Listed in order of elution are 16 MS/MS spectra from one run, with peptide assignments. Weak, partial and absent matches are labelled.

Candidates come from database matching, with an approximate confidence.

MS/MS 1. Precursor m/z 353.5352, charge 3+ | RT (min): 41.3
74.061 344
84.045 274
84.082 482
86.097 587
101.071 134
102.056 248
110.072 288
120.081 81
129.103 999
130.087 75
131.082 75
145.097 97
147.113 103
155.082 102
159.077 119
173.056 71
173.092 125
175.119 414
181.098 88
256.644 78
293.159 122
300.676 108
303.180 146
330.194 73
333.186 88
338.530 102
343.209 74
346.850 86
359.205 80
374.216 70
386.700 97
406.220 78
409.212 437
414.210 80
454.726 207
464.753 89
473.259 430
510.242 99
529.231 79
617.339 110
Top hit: LKAEEK[+57.0215]QR, 55%; else LKAEE[+57.0215]KQR, 15%; else something else, 30%
Peak assignments under the best match: 86.097 is L/I immonium, 84.082 is K-NH3 immonium, 409.212 is y6++, 473.259 is y7++, 175.119 is y1+, 84.045 is E-H2O immonium, 102.056 is E immonium, 303.180 is y2+, 101.071 is Q immonium, 617.339 is y4+, 464.753 is y7-NH3++

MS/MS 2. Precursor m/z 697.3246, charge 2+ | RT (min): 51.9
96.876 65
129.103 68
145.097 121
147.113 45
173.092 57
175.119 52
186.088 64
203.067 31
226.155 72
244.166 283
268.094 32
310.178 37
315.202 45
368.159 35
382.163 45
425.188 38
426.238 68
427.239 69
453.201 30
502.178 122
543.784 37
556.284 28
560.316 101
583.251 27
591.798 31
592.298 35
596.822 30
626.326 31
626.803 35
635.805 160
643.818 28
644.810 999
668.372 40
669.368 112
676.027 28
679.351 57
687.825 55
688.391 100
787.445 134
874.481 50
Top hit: no reliable match

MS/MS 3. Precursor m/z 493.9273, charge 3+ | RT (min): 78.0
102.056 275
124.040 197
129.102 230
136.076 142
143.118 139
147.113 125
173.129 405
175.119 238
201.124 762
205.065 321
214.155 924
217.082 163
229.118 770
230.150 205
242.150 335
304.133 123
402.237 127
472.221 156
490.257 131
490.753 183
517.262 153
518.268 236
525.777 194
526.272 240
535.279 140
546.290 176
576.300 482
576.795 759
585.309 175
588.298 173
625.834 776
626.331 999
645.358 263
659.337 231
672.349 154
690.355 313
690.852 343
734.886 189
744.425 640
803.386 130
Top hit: VEVTAYSANN[+0.9840]VRR, 40%; else VEVTAYSAN[+0.9840]NVRR, 40%; else something else, 20%
Peak assignments under the best match: 626.331 is y11++, 229.118 is b2+, 201.124 is a2+, 576.795 is y10++, 690.852 is y12++, 102.056 is E immonium, 526.272 is y9++, 175.119 is y1+, 490.753 is y8++, 517.262 is y9-H2O++, 136.076 is Y immonium

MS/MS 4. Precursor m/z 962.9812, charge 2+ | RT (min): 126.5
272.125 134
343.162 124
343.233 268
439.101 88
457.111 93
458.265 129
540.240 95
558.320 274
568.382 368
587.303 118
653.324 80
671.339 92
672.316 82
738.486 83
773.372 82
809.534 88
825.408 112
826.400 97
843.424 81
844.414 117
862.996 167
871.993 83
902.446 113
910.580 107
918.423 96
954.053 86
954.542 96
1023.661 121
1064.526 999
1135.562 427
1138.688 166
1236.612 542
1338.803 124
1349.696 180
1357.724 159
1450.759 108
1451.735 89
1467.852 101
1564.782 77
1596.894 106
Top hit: STTANTLTAP[+15.9949]YNDLEAVK, 35%; else something else, 65%
Peak assignments: 1064.526 is y9+, 1236.612 is y11+, 1135.562 is y10+, 1349.696 is y12+, 272.125 is b3-H2O+, 343.162 is b4-H2O+, 671.339 is b7-H2O+, 672.316 is b7-NH3+, 773.372 is b8-NH3+, 843.424 is b9-H2O+, 1564.782 is y14+

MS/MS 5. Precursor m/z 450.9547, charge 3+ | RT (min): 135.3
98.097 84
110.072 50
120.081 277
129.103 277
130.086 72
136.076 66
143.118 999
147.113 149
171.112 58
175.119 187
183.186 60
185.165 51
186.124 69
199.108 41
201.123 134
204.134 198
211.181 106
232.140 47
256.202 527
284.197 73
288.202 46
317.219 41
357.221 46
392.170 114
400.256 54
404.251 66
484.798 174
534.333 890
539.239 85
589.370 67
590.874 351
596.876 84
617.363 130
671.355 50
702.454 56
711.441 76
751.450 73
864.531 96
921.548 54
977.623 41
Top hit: [+57.0215]-LLVTRPPISLGK, 85%; else something else, 15%
Precursor mass error: +2.1 ppm
Peak assignments: 143.118 is a1+, 534.333 is y10++, 256.202 is a2+, 590.874 is y11++, 129.103 is y1-H2O+, 204.134 is y2+, 484.798 is y9++, 147.113 is y1+, 201.123 is internal VT, 711.441 is y7+, 284.197 is b2+, 130.086 is y1-NH3+, 186.124 is y2-H2O+, 404.251 is y4+, 171.112 is b1+, 317.219 is y3+

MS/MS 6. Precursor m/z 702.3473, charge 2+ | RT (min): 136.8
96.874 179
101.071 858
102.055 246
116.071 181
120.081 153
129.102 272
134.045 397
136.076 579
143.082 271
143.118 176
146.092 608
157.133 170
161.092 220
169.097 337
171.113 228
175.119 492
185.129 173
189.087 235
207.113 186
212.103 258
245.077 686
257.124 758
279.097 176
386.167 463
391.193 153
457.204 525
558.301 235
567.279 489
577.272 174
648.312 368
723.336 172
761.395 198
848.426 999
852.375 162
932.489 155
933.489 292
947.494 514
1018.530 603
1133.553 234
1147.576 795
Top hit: [+57.0215]-AQEAVSLAWTDR, 75%; else something else, 25%
Peak assignments: 848.426 is y7+, 101.071 is a1+, 1147.576 is y10+, 257.124 is b2+, 1018.530 is y9+, 457.204 is b4+, 947.494 is y8+, 175.119 is y1+, 386.167 is b3+, 648.312 is y5+, 102.055 is E immonium, 171.113 is internal AV, 761.395 is y6+, 143.118 is internal AV-CO, 577.272 is y4+, 185.129 is internal LA, 157.133 is internal LA-CO, 391.193 is y3+

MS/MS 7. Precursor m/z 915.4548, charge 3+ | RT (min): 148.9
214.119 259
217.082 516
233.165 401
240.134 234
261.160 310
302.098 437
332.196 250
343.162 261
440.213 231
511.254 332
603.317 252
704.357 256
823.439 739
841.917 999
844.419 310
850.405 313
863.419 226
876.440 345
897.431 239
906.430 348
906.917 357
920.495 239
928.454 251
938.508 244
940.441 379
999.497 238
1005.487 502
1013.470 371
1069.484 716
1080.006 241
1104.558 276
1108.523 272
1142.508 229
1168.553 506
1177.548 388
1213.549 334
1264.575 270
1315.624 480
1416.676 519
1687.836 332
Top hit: FIALDEQQK[+57.0215]QSAAEAPAAAEAVNVES, 20%; else FIALDEQQKQSAAE[+57.0215]APAAAEAVNVES, 5%; else FIALDE[+57.0215]QQKQSAAEAPAAAEAVNVES, 5%; else something else, 70%
Peak assignments under the best match: 217.082 is y2-H2O+, 233.165 is a2+, 1687.836 is b15+, 844.419 is b15++, 261.160 is b2+, 928.454 is b17++, 332.196 is b3+, 999.497 is b19++

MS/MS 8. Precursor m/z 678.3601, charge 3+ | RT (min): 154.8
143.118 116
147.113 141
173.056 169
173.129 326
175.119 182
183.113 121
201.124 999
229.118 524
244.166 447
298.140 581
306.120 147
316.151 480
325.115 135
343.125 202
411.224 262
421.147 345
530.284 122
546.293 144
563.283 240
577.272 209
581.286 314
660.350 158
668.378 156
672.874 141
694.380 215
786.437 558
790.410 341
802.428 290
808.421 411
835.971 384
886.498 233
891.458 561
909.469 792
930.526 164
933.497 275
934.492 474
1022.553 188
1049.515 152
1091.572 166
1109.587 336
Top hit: DGSTVNLDSLVKDGVVTSPK with an M+2 precursor, 90%
Peak assignments: 298.140 is internal LDS-H2O, 786.437 is y15++, 316.151 is internal LDS, 244.166 is y2+, 835.971 is y16++, 802.428 is y8+, 886.498 is y17++, 343.125 is b4-H2O+, 173.056 is b2+, 930.526 is y9+, 147.113 is y1+, 672.874 is y13++

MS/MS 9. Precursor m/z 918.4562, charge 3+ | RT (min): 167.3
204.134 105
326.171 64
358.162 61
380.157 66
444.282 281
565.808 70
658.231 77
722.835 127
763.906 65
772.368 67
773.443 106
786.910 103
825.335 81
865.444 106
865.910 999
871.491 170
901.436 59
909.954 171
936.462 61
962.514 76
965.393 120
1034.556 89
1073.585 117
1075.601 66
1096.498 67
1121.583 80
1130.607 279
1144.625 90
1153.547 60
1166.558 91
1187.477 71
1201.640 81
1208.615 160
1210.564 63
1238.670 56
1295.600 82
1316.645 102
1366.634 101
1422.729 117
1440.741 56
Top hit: APMFNADRVNAEQVSSYGALADPSLK with an M+2 precursor, 60%; else something else, 40%
Peak assignments: 444.282 is y4+, 871.491 is y9+, 1208.615 is y12+, 722.835 is b13++, 1034.556 is y10+, 1121.583 is y11+, 772.368 is b14++

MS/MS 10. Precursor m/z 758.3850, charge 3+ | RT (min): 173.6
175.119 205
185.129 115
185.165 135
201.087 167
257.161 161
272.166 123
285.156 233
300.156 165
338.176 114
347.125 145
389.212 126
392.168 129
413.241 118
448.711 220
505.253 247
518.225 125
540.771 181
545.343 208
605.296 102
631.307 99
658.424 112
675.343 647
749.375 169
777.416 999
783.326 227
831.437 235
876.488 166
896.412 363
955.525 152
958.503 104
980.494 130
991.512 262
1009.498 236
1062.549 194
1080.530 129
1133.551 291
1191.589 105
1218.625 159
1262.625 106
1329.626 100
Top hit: MPGHM[+15.9949]NVLLAEADVPYEQLK with an M+2 precursor, 40%; else M[+15.9949]PGHMNVLLAEADVPYEQLK with an M+2 precursor, 30%; else MP[+15.9949]GHMNVLLAEADVPYEQLK with an M+2 precursor, 20%; else something else, 10%
Peak assignments under the best match: 777.416 is y6+, 896.412 is b8+, 991.512 is y8+, 505.253 is b9++, 1009.498 is b9+, 783.326 is b7+, 448.711 is b8++, 1062.549 is y9+, 540.771 is b10++, 201.087 is internal AE, 876.488 is y7+, 392.168 is b7++, 1080.530 is b10+, 389.212 is y6++, 518.225 is internal PYEQ, 185.129 is internal LA, 1262.625 is y11+, 1191.589 is y10+, 605.296 is b11++, 631.307 is internal PYEQL

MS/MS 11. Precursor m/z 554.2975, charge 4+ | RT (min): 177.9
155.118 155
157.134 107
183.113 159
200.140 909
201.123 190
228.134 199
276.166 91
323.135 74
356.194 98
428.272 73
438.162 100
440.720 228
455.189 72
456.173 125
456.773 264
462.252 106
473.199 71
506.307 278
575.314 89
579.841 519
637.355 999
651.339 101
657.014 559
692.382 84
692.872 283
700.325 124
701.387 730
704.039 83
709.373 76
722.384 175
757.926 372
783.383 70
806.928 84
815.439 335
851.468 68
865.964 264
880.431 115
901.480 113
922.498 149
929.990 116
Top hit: NIQGATDLQDFVGK[+57.0215]LERPR, 55%; else NIQGATDLQDFVGKLE[+57.0215]RPR, 15%; else something else, 30%
Peak assignments under the best match: 637.355 is y10++, 200.140 is a2+, 701.387 is y11++, 579.841 is y9++, 757.926 is y12++, 815.439 is y13++, 692.872 is y11-NH3++, 506.307 is y8++, 456.773 is y7++, 865.964 is y14++, 228.134 is b2+, 700.325 is b7+, 929.990 is y16++, 901.480 is y15++, 356.194 is b3+, 692.382 is y11-H2O++, 806.928 is y13-NH3++, 428.272 is y3+

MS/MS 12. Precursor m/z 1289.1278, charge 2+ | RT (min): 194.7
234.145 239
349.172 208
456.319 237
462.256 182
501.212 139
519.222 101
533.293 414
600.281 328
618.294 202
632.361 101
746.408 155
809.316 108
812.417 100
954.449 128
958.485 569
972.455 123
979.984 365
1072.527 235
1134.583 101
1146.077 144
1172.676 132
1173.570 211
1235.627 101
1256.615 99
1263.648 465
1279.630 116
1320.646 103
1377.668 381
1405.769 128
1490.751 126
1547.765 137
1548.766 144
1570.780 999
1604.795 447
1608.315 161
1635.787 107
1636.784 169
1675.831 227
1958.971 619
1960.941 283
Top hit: MAVTGGTPWAGGLGFTNPDNVALDSK with an M+1 precursor, 99%
Peak assignments: 1958.971 is y19+, 958.485 is y9+, 1604.795 is y16+, 533.293 is y5+, 1377.668 is y13+, 979.984 is y19++, 600.281 is b7-H2O+, 234.145 is y2+, 1072.527 is y10+, 1675.831 is y17+, 1173.570 is y11+, 349.172 is y3+, 618.294 is b7+, 462.256 is y4+, 746.408 is y7+, 1548.766 is y15+ 13C, 1547.765 is y15+, 954.449 is b10-H2O+, 1490.751 is y14+, 972.455 is b10+, 1279.630 is parent-H2O++, 1320.646 is y12+, 632.361 is y6+, 1256.615 is b14+

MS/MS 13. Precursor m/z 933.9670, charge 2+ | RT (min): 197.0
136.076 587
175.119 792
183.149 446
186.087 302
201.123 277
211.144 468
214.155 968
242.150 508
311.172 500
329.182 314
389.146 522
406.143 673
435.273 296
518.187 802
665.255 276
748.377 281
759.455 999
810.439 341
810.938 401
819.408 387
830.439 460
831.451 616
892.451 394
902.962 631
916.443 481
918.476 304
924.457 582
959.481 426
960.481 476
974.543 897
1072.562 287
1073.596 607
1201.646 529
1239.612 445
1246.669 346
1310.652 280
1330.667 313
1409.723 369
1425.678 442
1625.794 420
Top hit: QFM[+15.9949]LEQLEGQLDLER with an M+2 precursor, 75%; else something else, 25%
Peak assignments: 175.119 is y1+, 406.143 is b3-NH3+, 924.457 is parent-NH3++, 960.481 is y8+ 13C, 830.439 is y7+, 959.481 is y8+, 1072.562 is y9+

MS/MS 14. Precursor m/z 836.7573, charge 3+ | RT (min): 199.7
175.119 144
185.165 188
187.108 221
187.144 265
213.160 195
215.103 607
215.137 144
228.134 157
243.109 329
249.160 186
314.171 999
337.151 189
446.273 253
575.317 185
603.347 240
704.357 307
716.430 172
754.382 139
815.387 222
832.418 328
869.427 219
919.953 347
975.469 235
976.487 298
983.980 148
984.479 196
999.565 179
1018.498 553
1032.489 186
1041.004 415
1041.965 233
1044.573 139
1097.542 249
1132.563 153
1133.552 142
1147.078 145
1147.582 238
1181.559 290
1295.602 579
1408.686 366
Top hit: TLN[+0.9840]QVYVDKTNVDDWLVESIR, 55%; else TLNQVYVDKTNVDDWLVESIR with an M+1 precursor, 10%; else TLNQ[+0.9840]VYVDKTNVDDWLVESIR, 5%; else something else, 30%
Peak assignments under the best match: 976.487 is y16++, 187.144 is a2+, 603.347 is y5+, 1147.582 is y19++, 716.430 is y6+, 1132.563 is y9+, 175.119 is y1+, 215.137 is b2+

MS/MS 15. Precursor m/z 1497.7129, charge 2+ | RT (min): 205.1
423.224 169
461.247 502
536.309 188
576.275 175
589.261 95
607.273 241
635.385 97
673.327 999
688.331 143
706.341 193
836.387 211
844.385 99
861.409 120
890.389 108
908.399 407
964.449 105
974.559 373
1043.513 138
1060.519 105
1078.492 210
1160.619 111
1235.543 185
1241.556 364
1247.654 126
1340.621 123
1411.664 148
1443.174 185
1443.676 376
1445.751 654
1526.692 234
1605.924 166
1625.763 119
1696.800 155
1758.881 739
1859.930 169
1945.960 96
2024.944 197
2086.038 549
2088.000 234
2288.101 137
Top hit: YVASADVSDPETPTDPTSGEPLEVLFEK with an M+1 precursor, 90%
Peak assignments: 1758.881 is y16+, 1445.751 is y13+, 2086.038 is y19+, 908.399 is b9+, 974.559 is y8+, 607.273 is b6+, 706.341 is b7+, 536.309 is y4+, 1235.543 is b12+, 423.224 is y3+, 1859.930 is y17+, 688.331 is b7-H2O+, 1043.513 is y19++, 2288.101 is y21+, 1247.654 is y11+, 1160.619 is y10+, 890.389 is b9-H2O+, 589.261 is b6-H2O+

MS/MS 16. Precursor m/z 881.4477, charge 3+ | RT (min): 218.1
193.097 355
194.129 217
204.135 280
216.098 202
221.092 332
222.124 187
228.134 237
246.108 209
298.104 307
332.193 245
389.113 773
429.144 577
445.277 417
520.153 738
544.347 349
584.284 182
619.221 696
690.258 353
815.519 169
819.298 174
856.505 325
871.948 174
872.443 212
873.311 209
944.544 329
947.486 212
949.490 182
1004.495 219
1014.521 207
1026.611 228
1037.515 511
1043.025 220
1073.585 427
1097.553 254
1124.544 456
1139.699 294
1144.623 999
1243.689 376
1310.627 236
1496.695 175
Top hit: GYVQSVDGLLLDAWSPDQLGGTGHR with an M+1 precursor, 90%
Peak assignments: 1037.515 is y10+, 1124.544 is y11+, 193.097 is a2+, 221.092 is b2+, 1097.553 is y21++, 228.134 is internal LGG, 1310.627 is y12+, 1004.495 is y19++, 1014.521 is b10-H2O+, 216.098 is internal GGT, 584.284 is y6+, 1496.695 is y14+

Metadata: Proteins extracted in 2% SDC with sonication, reduced, alkylated and digested twice with trypsin, desalted on C18 tips; label-free reverse-phase nanoLC (180 min gradient) on a Q Exactive Plus, positive mode, top-10 HCD. Sample conditions: organism: Synechococcus; treatment: cyanophage infection. Cleavage enzyme: trypsin. Ions fragmented via HCD.